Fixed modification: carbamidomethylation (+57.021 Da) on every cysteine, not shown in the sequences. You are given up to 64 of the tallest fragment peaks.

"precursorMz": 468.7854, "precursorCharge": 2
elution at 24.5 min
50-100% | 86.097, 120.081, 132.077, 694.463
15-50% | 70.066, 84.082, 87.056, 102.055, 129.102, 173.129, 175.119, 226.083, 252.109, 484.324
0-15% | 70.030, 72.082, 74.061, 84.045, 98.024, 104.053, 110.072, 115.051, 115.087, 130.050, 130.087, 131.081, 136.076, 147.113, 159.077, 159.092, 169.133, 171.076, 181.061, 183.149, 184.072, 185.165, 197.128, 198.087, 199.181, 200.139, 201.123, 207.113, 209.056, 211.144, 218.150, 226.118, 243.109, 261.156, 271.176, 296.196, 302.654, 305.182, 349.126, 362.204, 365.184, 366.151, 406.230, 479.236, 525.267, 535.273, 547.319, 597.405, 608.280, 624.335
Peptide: NQPLPVIR, 99%
Molecular formula: C42H73N13O11 | Backbone bonds with an ion: 4 of 7 | From protein: FERM central domain (EmuJ_000056100, A0A087VX22) | Residues: 217-224 | Neutral mass: 935.556 Da
Peaks accounted for: imm. P = 70.07, imm. V = 72.08, imm. Q-NH3 = 84.05, imm. L/I = 86.10, a1 = 87.06, y1 = 175.12, b2-NH3 = 226.08, b2 = 243.11, y2-NH3 = 271.18, y4 = 484.32, y5 = 597.41, y6 = 694.46

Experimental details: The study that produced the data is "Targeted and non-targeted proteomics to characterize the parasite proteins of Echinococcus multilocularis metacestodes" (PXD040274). The sample is from Echinococcus multilocularis. Sample conditions: material: metacestode vesicle tissue; method: nanoLC C18, Q Exactive, data-dependent label-free. Digestion enzyme: trypsin. The fragmentation method was HCD.